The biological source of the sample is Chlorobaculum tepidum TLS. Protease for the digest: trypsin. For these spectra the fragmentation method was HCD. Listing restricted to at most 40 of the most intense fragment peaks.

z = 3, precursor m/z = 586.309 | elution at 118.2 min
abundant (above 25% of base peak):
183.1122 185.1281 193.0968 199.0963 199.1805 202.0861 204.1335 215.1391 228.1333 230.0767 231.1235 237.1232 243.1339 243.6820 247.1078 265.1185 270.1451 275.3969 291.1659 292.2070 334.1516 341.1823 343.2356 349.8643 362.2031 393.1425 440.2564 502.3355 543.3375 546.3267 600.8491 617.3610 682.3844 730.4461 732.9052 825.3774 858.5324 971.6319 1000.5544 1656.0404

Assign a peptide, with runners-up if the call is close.
EYTYDNLKLAALASGK (secure, 99%)

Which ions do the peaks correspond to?
- y_2, 204.1335
- y_3, 291.1659
- y_4, 362.2031
- y_6, 546.3267
- y_7, 617.3610
- y_8, 730.4461
- y_9, 858.5324
- y_10, 971.6319
- y_11^2, 543.3375
- y_12^2, 600.8491
- y_13^2, 682.3844
- y_14^2, 732.9052
- a_2, 265.1185
- int LA, 185.1281
- int NL, 228.1333
- int DN, 230.0767
- int YDN, 393.1425